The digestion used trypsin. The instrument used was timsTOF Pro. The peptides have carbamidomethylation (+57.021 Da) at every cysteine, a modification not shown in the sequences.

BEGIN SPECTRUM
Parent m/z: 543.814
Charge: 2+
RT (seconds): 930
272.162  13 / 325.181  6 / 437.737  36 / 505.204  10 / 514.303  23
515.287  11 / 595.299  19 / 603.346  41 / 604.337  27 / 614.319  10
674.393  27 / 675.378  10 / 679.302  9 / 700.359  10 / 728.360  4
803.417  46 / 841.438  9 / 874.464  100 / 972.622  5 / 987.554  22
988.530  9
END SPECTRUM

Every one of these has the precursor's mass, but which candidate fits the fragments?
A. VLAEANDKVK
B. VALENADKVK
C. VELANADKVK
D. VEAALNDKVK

Answer: A
Compare the matched b and y ions: 7 for A, 4 for B, 3 for C and 3 for D.

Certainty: 99%
What each peak is: y5 = 603.35, y6 = 674.39, y7 = 803.42, y8 = 874.46, y8 2+ = 437.74, y9 = 987.55, b8 = 841.44